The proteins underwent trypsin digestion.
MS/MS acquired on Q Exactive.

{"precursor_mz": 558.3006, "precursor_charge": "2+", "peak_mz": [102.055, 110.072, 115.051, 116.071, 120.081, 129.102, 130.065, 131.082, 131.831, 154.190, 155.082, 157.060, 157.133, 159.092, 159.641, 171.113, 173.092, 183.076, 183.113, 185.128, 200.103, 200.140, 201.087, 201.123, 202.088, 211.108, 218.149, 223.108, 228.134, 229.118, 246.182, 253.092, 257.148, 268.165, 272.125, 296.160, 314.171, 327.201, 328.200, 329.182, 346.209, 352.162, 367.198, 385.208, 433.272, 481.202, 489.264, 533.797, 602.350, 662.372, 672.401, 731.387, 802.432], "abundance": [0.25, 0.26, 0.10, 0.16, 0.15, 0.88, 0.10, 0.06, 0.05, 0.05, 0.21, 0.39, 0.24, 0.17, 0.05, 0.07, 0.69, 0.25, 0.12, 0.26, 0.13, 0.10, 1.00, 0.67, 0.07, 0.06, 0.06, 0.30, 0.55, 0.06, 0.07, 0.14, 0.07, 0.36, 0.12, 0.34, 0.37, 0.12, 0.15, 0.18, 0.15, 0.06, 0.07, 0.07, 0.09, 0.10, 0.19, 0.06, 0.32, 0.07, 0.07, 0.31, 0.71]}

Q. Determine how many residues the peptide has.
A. Residue count: 10.

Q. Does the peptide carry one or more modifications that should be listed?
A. Yes, this peptide carries methylation on E7.

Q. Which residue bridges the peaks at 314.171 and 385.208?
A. The residue mass of alanine (A) is 71.037, which matches the gap of 71.037.

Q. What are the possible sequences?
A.
* EAIAELE(me)QAK | probable, 90%

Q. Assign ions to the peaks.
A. 218.15 is y2 | 346.21 is y3 | 489.26 is y4 | 602.35 is y5 | 731.39 is y6 | 802.43 is y7 | 201.09 is b2 | 314.17 is b3 | 385.21 is b4 | 129.10 is y1-H2O | 200.14 is y2-H2O | 201.12 is y2-NH3 | 328.20 is y3-H2O | 329.18 is y3-NH3 | 183.08 is b2-H2O | 296.16 is b3-H2O | 367.20 is b4-H2O | 102.06 is a1 | 173.09 is a2 | 157.13 is int AI-CO | 185.13 is int AI | 200.10 is int QA | 257.15 is int LE(me) | 272.13 is int E(me)Q

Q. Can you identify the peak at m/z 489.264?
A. m/z 489.264, ion y4, the last 4 residues (EQAK), charge 1+.

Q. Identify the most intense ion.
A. For m/z 201.087, the assignment is b2: the first 2 residues (EA), charge 1+.

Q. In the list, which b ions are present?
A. b2, b3 and b4.

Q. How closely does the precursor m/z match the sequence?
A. The mass error is -0.3 ppm, as the calculated m/z is 558.3008.